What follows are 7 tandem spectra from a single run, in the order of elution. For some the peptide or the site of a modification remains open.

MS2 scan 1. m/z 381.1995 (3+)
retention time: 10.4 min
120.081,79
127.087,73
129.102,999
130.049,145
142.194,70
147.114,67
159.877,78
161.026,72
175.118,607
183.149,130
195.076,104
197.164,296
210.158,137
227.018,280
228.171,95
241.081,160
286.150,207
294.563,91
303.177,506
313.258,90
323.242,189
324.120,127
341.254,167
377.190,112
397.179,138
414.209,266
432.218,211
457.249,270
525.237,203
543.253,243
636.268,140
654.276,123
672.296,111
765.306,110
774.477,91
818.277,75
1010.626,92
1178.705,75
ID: KVLEEE[Dehydrated]EQR
Estimated confidence: 60%
Lower-ranked matches: KVLEEEE[Dehydrated]QR, probability 25%; other, probability 15%
These differ only in where the modification sits.
Protein: Caldesmon (CALD1, Q05682)
Residues: 577-585
Protein's organism: Homo sapiens
Explained peaks, assuming the first: 175.118 is y_1, 210.158 is b_2-H2O, 228.171 is b_2, 241.081 is internal EE[Dehydrated], 286.150 is y_2-NH3, 303.177 is y_2, 313.258 is a_3, 323.242 is b_3-H2O, 341.254 is b_3, 414.209 is y_3-H2O, 432.218 is y_3, 525.237 is y_4-H2O, 543.253 is y_4, 654.276 is y_5-H2O, 672.296 is y_5

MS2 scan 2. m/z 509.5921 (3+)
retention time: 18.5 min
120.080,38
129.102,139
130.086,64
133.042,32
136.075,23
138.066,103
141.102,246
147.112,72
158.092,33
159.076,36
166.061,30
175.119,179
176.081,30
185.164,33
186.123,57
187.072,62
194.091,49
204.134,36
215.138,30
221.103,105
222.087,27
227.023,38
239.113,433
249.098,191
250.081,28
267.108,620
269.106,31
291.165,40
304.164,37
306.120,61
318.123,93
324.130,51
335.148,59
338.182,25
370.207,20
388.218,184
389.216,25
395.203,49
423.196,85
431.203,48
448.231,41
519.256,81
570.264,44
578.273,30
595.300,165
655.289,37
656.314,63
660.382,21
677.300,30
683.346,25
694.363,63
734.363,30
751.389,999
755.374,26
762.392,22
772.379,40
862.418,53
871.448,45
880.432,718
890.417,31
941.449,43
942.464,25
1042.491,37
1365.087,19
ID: [Carbamidomethyl]-KGEITGEVHMPSGK
Estimated confidence: 25%
Lower-ranked matches: K[Carbamidomethyl]GEITGEVHMPSGK, probability 10%; other, probability 65%
These differ only in where the modification sits.
Explained peaks, assuming the first: 129.102 is y_1-H2O, 130.086 is y_1-NH3, 147.112 is y_1, 186.123 is b_1, 204.134 is y_2, 291.165 is y_3, 370.207 is y_4-H2O, 388.218 is y_4, 519.256 is y_5, 656.314 is y_6, 755.374 is y_7, 772.379 is b_7, 871.448 is b_8, 941.449 is y_9, 1042.491 is y_10

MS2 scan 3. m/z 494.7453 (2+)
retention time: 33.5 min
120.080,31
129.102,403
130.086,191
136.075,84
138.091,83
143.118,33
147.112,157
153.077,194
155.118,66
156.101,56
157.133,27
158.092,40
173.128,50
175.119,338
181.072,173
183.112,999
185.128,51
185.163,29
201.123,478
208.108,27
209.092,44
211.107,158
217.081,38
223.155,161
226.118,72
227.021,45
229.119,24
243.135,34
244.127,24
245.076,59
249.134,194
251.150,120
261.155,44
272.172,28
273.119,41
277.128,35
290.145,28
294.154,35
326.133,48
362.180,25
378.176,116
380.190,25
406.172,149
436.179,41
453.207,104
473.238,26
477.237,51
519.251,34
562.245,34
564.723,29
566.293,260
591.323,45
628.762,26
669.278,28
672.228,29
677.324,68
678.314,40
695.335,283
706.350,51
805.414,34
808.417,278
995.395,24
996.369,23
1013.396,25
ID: [Carbamyl]-HLELYDR
Estimated confidence: 90%
Lower-ranked matches: none found
Modifications: carbamylation on the N-terminus
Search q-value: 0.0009
Protein: U3 small nucleolar RNA-associated protein 15 homolog (UTP15, Q8TED0)
Residues: 360-366
Protein's organism: Homo sapiens
Explained peaks: 136.075 is immonium Y, 153.077 is a_1, 158.092 is y_1-NH3, 175.119 is y_1, 181.072 is b_1, 273.119 is y_2-NH3, 290.145 is y_2, 294.154 is b_2, 436.179 is y_3-NH3, 453.207 is y_3, 566.293 is y_4, 677.324 is y_5-H2O, 678.314 is y_5-NH3, 695.335 is y_5, 808.417 is y_6

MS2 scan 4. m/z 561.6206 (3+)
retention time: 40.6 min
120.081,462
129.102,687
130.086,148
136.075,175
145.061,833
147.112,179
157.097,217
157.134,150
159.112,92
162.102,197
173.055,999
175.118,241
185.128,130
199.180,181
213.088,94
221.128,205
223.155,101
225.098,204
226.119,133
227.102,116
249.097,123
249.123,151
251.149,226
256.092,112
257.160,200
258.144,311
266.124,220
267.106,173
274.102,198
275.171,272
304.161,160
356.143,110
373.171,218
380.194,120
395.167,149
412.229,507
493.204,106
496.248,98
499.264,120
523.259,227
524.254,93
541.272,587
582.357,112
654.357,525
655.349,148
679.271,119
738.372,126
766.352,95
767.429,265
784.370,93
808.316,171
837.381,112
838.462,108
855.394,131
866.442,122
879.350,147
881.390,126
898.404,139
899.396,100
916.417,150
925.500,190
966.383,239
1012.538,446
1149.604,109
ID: [Carbamyl]-ETFLHSSALIEHQK
Estimated confidence: 90%
Lower-ranked matches: none found
Modifications: carbamylation on the N-terminus
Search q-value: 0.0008
Protein: Paternally-expressed gene 3 protein (PEG3, Q9GZU2)
Residues: 570-583
Protein's organism: Homo sapiens
Explained peaks: 120.081 is immonium F, 129.102 is y_1-H2O, 130.086 is y_1-NH3, 145.061 is a_1, 147.112 is y_1, 157.134 is internal AL-CO, 173.055 is b_1, 185.128 is internal AL, 221.128 is internal TF-CO, 223.155 is internal LH-CO, 225.098 is internal HS, 249.097 is internal EH-H2O, 249.123 is internal TF, 251.149 is internal LH, 256.092 is b_2-H2O, 257.160 is y_2-H2O, 258.144 is y_2-NH3, 266.124 is internal HQ, 267.106 is internal EH, 274.102 is b_2, 275.171 is y_2, 380.194 is internal IEH, 395.167 is internal EHQ, 412.229 is y_3, 499.264 is internal TFLH, 523.259 is y_4-H2O, 524.254 is y_4-NH3, 541.272 is y_4, 654.357 is y_5, 767.429 is y_6, 898.404 is b_8-H2O, 916.417 is b_8, 925.500 is y_8, 1012.538 is y_9, 1149.604 is y_10

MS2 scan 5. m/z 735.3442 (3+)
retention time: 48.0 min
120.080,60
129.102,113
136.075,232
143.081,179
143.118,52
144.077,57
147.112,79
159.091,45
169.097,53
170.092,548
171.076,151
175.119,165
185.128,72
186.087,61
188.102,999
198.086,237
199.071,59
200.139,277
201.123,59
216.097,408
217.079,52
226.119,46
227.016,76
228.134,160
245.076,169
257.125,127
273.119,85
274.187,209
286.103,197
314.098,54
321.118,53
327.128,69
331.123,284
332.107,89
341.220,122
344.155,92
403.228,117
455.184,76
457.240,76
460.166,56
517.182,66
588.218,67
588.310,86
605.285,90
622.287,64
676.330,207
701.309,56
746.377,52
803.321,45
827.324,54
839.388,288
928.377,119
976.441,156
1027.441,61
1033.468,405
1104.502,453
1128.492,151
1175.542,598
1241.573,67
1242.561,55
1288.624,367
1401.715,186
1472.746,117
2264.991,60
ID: [Carbamidomethyl]-SADESGQALLAAGHYASDEVR
Estimated confidence: 75%
Lower-ranked matches: other, probability 25%
Explained peaks: 136.075 is immonium Y, 143.081 is internal AA, 175.119 is y_1, 185.128 is internal AL, 186.087 is internal GQ, 188.102 is a_2, 198.086 is b_2-H2O, 199.071 is internal ES-H2O, 216.097 is b_2, 217.079 is internal ES, 245.076 is internal DE, 257.125 is internal GQA, 273.119 is internal SGQ, 274.187 is y_2, 314.098 is internal DES-H2O, 331.123 is b_3, 332.107 is internal DES, 344.155 is internal SGQA, 403.228 is y_3, 460.166 is b_4, 605.285 is y_5, 676.330 is y_6, 803.321 is b_8, 839.388 is y_7, 976.441 is y_8, 1033.468 is y_9, 1104.502 is y_10, 1175.542 is y_11, 1288.624 is y_12, 1401.715 is y_13, 1472.746 is y_14

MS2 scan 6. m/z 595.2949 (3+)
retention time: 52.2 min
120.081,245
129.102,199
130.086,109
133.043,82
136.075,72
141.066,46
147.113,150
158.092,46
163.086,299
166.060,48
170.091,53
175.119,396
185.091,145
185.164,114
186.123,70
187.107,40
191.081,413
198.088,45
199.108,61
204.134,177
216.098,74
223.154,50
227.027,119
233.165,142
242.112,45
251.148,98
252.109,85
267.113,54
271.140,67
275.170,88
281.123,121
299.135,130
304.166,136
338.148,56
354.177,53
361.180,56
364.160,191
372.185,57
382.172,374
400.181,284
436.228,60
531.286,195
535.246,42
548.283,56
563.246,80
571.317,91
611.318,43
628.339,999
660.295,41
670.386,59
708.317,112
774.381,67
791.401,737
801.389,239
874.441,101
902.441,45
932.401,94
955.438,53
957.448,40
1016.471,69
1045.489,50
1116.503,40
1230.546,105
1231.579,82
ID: [Carbamyl]-FIIHNALSHC[Carbamidomethyl]C[Carbamidomethyl]LAGK
Estimated confidence: 90%
Lower-ranked matches: none found
Modifications: carbamylation on the N-terminus, carbamidomethylation on C10 and carbamidomethylation on C11
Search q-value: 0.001
Protein: Calmodulin-regulated spectrin-associated protein 3 (CAMSAP3, Q9P1Y5)
Residues: 1123-1137
Protein's organism: Homo sapiens
Explained peaks: 120.081 is immonium F, 129.102 is y_1-H2O, 130.086 is y_1-NH3, 133.043 is immonium C(cam), 147.113 is y_1, 163.086 is a_1, 186.123 is y_2-H2O, 187.107 is y_2-NH3, 191.081 is b_1, 204.134 is y_2, 275.170 is y_3, 304.166 is b_2, 436.228 is internal IHNA, 548.283 is y_5, 708.317 is y_6, 932.401 is y_8, 1045.489 is y_9

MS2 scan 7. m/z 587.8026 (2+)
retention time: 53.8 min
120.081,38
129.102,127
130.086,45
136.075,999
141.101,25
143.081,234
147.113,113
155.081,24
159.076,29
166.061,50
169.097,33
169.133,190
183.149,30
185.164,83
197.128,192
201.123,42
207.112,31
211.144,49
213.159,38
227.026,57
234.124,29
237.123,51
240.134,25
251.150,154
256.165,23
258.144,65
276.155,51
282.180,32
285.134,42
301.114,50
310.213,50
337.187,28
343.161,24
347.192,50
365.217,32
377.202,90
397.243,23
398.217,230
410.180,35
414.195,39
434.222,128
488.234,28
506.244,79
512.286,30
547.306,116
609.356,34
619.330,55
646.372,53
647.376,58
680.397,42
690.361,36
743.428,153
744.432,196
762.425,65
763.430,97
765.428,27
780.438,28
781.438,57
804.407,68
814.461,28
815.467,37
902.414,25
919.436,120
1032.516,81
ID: [Carbamyl]-VLDNAIETEK
Estimated confidence: 90%
Lower-ranked matches: none found
Modifications: carbamylation on the N-terminus
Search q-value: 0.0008
Protein: Spectrin beta chain, non-erythrocytic 1 (SPTBN1, Q01082)
Residues: 293-302
Protein's organism: Homo sapiens
Explained peaks: 129.102 is y_1-H2O, 130.086 is y_1-NH3, 143.081 is b_1, 147.113 is y_1, 256.165 is b_2, 258.144 is y_2-H2O, 276.155 is y_2, 301.114 is internal DNA, 343.161 is internal LDN, 377.202 is y_3, 414.195 is internal LDNA, 488.234 is y_4-H2O, 506.244 is y_4, 619.330 is y_5, 690.361 is y_6, 804.407 is y_7, 902.414 is y_8-NH3, 919.436 is y_8, 1032.516 is y_9

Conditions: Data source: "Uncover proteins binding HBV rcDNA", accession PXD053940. Organism: Homo sapiens. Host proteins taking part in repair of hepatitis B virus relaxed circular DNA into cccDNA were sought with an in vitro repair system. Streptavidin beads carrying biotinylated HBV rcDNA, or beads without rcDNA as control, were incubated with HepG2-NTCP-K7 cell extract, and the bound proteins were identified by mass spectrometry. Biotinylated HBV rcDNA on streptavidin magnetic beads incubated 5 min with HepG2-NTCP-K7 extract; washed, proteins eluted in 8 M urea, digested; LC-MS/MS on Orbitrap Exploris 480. Sample conditions: strain: HepG2-NTCP-K7; material: cell extract; time: 5 min; extract: streptavidin bead pull-down, urea elution. Peptides were generated by digestion with trypsin. Fragment spectra were generated by HCD and measured on Orbitrap Exploris 480.